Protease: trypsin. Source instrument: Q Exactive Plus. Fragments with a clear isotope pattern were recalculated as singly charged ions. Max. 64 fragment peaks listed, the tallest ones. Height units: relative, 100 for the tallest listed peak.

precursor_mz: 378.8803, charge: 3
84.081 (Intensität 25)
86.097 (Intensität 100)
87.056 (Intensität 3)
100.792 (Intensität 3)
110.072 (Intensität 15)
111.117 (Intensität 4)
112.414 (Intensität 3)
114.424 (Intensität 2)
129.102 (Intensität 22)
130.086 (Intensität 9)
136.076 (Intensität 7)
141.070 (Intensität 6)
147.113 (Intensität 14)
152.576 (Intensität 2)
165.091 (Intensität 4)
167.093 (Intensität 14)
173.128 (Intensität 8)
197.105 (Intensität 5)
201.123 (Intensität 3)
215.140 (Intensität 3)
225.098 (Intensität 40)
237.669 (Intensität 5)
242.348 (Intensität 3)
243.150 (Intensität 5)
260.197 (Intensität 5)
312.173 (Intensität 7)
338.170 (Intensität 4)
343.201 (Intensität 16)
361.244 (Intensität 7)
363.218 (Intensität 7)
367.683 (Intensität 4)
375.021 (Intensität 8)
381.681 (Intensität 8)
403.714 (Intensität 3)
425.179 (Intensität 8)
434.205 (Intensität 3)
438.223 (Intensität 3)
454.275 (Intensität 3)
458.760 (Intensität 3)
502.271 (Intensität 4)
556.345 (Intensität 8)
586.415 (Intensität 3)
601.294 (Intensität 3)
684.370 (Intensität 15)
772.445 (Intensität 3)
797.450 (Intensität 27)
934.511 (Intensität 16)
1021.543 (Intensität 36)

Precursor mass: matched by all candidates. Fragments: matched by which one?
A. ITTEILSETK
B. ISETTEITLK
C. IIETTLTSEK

Answer B: ISETTEITLK. Matched fragment ions of the b and y series: 3 for A, 7 for B and 3 for C.

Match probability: 99%
What each peak is: 147.113: y(1) +K, 260.197: y(2) +L, 361.244: y(3) +T, 237.669: y(4)++ +I, 934.511: y(8), 312.173: y(8)+++, 1021.543: y(9) +S, 201.123: b(2) +IS, 129.102: y(1)-H2O, 130.086: y(1)-NH3, 502.271: y(9)-H2O++, 173.128: a(2), 215.140: int(IT), 84.081: imm(K-NH3), 86.097: imm(L/I)